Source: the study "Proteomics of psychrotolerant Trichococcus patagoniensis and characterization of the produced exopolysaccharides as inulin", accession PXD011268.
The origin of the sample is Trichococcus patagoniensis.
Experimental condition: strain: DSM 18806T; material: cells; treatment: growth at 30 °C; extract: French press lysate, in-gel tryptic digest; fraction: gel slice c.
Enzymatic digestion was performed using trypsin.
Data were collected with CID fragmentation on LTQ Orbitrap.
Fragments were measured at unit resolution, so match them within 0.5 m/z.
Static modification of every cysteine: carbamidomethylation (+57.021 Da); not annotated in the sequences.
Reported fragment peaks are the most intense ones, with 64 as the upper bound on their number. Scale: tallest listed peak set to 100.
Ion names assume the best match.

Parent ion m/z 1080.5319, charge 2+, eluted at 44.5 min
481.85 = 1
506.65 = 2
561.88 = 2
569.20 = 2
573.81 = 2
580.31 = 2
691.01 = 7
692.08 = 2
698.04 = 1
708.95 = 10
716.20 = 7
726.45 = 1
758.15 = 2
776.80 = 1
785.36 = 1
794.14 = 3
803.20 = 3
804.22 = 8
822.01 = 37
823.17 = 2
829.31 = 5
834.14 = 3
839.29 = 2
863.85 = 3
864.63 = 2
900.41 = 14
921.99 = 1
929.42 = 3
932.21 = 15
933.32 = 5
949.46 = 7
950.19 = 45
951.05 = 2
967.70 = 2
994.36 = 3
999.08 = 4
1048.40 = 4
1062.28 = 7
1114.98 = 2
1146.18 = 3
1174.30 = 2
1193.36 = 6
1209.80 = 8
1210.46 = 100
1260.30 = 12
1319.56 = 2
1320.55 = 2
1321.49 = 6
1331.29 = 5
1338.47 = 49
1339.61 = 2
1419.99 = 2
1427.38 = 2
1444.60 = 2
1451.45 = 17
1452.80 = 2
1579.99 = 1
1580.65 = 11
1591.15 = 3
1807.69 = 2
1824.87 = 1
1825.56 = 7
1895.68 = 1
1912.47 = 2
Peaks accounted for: y11 at 1210.46, y12 at 1338.47, b8 at 950.19, b7 at 822.01, y13 at 1451.45, b8-H2O at 932.21, y8 at 900.41, b11 at 1260.30, y14 at 1580.65, b6 at 708.95, b7-H2O at 804.22, b6-H2O at 691.01, b16 at 1825.56, y6 at 716.20, y12-NH3 at 1321.49, y11-NH3 at 1193.36, b12 at 1331.29, y7 at 829.31, y9 at 999.08, y17++ at 994.36, a7 at 794.14, b13 at 1444.60, b16-H2O at 1807.69, b6-H2O isotope at 692.08, b8 isotope at 951.05, b17 at 1912.47, y12 isotope at 1339.61, b7 isotope at 823.17
Ranked matches:
1) TAEMFEIQPNVALM[Oxidation]SFSTK | 99%
Elemental formula: C95H150N22O31S2
Precursor error: +9.9 ppm
Backbone bonds with an ion: 11 of 18
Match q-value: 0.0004
Source protein: Phosphate acetyltransferase (C8U37_12332, A0A2T5IBR3)
Residues the ladder does not order: T1-A2, E3-F5, P9-N10, M14-F16, T18-K19